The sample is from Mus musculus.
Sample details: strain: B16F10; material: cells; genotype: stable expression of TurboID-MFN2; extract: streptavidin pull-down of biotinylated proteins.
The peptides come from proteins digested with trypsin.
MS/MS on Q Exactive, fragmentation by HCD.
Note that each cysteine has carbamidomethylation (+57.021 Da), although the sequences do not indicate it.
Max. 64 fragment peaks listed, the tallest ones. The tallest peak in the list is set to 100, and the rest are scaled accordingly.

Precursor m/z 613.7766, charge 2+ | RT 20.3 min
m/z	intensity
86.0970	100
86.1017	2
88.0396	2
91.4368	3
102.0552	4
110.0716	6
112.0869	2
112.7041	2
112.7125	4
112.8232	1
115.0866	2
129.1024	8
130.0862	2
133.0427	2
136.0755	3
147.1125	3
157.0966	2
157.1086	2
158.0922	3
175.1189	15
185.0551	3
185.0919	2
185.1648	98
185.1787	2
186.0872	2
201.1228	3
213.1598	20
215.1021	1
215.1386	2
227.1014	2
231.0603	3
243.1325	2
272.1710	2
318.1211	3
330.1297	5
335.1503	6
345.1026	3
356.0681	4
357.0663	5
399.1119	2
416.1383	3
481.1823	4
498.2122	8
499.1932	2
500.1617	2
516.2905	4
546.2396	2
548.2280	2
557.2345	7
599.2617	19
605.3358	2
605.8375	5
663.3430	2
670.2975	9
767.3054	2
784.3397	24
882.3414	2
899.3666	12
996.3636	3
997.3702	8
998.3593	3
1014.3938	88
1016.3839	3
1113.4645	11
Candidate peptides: {"IVN[Deamidated]DNATYCR": "99%"}
Mods: deamidation on N3; Share of listed intensity explained: 83%; Backbone bonds with an ion: 9 of 9; Protein match: Nucleolar protein 56 (Nop56, Q9D6Z1); Neutral mass: 1225.539 Da
Assigned peaks:
86.0970	100	imm L/I
86.1017	2	none
88.0396	2	imm D
91.4368	3	none
102.0552	4	none
110.0716	6	none
112.0869	2	imm R-NH3
112.7041	2	none
112.7125	4	none
112.8232	1	none
115.0866	2	none
129.1024	8	none
130.0862	2	none
133.0427	2	imm C(cam)
136.0755	3	imm Y
147.1125	3	none
157.0966	2	none
157.1086	2	y1-H2O
158.0922	3	y1-NH3
175.1189	15	y1
185.0551	3	none
185.0919	2	none
185.1648	98	a2
185.1787	2	none
186.0872	2	internal-NA
201.1228	3	none
213.1598	20	b2
215.1021	1	internal-VN[Deamidated]
215.1386	2	none
227.1014	2	none
231.0603	3	internal-N[Deamidated]D
243.1325	2	none
272.1710	2	none
318.1211	3	y2-NH3
330.1297	5	internal-VN[Deamidated]D
335.1503	6	y2
345.1026	3	internal-N[Deamidated]DN
356.0681	4	none
357.0663	5	none
399.1119	2	none
416.1383	3	internal-N[Deamidated]DNA
481.1823	4	y3-NH3
498.2122	8	y3
499.1932	2	none
500.1617	2	none
516.2905	4	none
546.2396	2	none
548.2280	2	y9-H2O(2+)
557.2345	7	y9(2+)
599.2617	19	y4
605.3358	2	none
605.8375	5	none
663.3430	2	none
670.2975	9	y5
767.3054	2	none
784.3397	24	y6
882.3414	2	y7-NH3
899.3666	12	y7
996.3636	3	none
997.3702	8	y8-NH3
998.3593	3	none
1014.3938	88	y8
1016.3839	3	none
1113.4645	11	y9